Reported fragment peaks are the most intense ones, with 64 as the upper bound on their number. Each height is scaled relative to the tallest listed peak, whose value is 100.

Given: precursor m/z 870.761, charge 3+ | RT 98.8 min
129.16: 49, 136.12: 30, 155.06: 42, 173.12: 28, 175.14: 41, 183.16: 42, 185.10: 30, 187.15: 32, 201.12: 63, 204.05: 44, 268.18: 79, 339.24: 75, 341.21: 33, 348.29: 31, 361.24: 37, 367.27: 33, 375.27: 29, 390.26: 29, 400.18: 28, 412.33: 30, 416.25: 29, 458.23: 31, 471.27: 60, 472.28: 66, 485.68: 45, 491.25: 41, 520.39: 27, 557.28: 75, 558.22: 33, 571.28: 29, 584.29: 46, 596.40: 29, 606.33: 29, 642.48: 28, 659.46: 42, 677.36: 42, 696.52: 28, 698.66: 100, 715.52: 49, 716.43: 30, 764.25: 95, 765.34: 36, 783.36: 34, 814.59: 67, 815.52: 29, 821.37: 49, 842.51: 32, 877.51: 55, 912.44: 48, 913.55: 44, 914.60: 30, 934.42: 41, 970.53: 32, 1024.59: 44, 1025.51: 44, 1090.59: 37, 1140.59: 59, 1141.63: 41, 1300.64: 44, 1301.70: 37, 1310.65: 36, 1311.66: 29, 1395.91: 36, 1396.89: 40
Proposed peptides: {"RGEDVPEELDVAPLGVISEDEWR": "firm, 99%"}
Modified residues: none; Elemental formula: C113H176N30O41; Theoretical neutral mass: 2609.2609 Da; Intensity explained: 28%; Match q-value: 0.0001; Protein match: Nucleoside triphosphate pyrophosphohydrolase (mazG, A0R3C4); Observed mass: 2609.261 Da; Order not fixed by the main ion series: R1-D4, P6-E7, V11-A12, P13-L14, G15-V16, S18-E21
Peak annotations:
a1 129.16
y1 175.14
y2 361.24
b4 458.23
b5 557.28
b5 iso1 558.22
b7 783.36
y6 821.37
b8 912.44
y7 934.42
b9 1025.51
y9 1090.59
b10 1140.59
b10 iso1 1141.63
y11 1300.64
y11 iso1 1301.70
b12 1310.65
b12 iso1 1311.66

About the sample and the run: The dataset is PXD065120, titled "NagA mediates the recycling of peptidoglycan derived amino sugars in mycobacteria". Taxon: Mycolicibacterium smegmatis. The sample: material: whole cells; medium: Middlebrook 7H9; time: mid-exponential phase (OD600 0.8); genotype: wild type. Digest: trypsin. Data were collected on Orbitrap Fusion. Fragment m/z values are accurate only to about 0.5.